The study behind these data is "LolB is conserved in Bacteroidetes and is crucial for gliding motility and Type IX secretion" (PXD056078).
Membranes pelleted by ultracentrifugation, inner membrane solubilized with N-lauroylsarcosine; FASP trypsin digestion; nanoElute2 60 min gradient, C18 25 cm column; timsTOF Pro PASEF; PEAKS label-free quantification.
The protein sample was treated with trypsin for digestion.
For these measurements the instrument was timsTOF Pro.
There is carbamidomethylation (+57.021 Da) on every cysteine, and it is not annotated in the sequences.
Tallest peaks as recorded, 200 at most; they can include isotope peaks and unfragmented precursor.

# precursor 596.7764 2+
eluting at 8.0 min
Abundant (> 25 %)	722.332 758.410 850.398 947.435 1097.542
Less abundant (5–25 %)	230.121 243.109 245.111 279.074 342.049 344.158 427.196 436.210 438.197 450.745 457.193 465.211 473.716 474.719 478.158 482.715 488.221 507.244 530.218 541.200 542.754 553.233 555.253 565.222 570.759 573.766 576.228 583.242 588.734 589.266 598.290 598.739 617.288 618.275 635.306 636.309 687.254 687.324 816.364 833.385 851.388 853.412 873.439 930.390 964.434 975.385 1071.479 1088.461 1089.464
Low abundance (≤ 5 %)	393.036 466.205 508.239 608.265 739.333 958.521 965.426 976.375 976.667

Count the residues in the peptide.
It contains 11 residues.

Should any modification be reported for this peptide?
Modifications to report: none.

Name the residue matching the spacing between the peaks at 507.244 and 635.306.
Here the gap is 128.062, a match for glutamine (Q) with its residue mass of 128.059.

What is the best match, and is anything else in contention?
DLNQSQASSDK, probability 99%

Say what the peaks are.
436.21	y4
507.24	y5
635.31	y6
722.33	y7
850.40	y8
964.43	y9
482.72	y9++
245.11	y2-NH3
617.29	y6-H2O
618.28	y6-NH3
833.39	y8-NH3
473.72	y9-H2O++
739.33	b7-H2O
344.16	QSQ internal
636.31	y6 13C

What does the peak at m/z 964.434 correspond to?
m/z 964.434, ion y9, the last 9 residues (NQSQASSDK), charge 1+.

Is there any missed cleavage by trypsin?
No missed sites.